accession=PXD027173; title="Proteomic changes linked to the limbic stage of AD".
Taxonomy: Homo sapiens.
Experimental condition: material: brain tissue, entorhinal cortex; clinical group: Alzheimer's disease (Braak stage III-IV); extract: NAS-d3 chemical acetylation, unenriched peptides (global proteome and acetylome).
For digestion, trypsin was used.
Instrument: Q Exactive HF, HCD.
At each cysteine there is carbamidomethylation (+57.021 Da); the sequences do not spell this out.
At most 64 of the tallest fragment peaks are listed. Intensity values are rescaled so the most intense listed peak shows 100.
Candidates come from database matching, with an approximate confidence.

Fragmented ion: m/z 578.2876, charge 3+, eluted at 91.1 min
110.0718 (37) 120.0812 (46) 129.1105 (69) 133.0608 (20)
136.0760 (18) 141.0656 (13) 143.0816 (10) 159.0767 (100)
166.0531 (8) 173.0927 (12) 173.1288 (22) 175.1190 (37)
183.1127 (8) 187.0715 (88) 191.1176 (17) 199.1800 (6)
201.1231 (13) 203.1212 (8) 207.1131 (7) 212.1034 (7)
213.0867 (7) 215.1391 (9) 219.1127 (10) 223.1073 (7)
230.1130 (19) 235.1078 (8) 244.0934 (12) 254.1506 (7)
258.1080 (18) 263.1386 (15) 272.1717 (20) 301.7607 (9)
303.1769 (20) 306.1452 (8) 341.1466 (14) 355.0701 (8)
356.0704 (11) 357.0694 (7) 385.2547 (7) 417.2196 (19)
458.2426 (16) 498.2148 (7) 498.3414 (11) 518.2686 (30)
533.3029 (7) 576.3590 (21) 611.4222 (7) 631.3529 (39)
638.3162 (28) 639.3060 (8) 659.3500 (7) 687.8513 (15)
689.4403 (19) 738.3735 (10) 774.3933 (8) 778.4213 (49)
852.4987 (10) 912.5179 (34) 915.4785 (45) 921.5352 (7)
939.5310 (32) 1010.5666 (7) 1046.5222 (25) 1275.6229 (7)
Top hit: DAATVTQMHFLTGQGR
Match probability: 99%
PTMs: none; Chemical formula: C73H117N23O24S; Precursor error: +2.7 ppm; Share of listed intensity explained: 59%; Observed mass: 1731.841 Da
Ion assignments:
imm H	110.0718
imm F	120.0812
int. AA	143.0816
a2	159.0767
int. AT	173.0927
int. TV-CO	173.1288
y1	175.1190
int. TV-H2O	183.1127
b2	187.0715
int. TV	201.1231
int. LT	215.1391
a3	230.1130
b3	258.1080
b4-H2O	341.1466
y4	417.2196
y8++	458.2426
int. TQMH	498.2148
y5	518.2686
y6	631.3529
y11++	638.3162
y12++	687.8513
y13++	738.3735
y7	778.4213
y8	915.4785
y9	1046.5222
y11	1275.6229